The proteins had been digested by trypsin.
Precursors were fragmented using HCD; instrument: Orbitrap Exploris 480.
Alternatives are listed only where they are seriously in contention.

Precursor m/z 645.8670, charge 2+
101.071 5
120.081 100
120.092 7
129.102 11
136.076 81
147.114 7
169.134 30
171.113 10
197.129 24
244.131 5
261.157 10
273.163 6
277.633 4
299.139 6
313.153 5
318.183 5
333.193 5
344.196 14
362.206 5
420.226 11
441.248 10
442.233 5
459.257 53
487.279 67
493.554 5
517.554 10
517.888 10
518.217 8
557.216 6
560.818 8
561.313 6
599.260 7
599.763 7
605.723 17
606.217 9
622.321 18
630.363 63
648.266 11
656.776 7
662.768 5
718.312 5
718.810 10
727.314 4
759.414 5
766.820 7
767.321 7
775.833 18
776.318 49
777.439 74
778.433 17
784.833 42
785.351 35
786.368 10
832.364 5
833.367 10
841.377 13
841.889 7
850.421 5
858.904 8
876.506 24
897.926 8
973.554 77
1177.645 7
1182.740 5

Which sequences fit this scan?
LGFPVFPLSWK
Conf.: very high, 99%

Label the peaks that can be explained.
imm F at 120.081, y1-H2O at 129.102, y1 at 147.114, internal PV-CO at 169.134, b2 at 171.113, internal PV at 197.129, b3 at 318.183, y2 at 333.193, internal FPV at 344.196, y3 at 420.226, internal PVFP at 441.248, y8²⁺ at 487.279, y9²⁺ at 560.818, y5 at 630.363, y6-H2O at 759.414, y6 at 777.439, y7 at 876.506, y8 at 973.554, y10 at 1177.645

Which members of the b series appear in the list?
b2 and b3.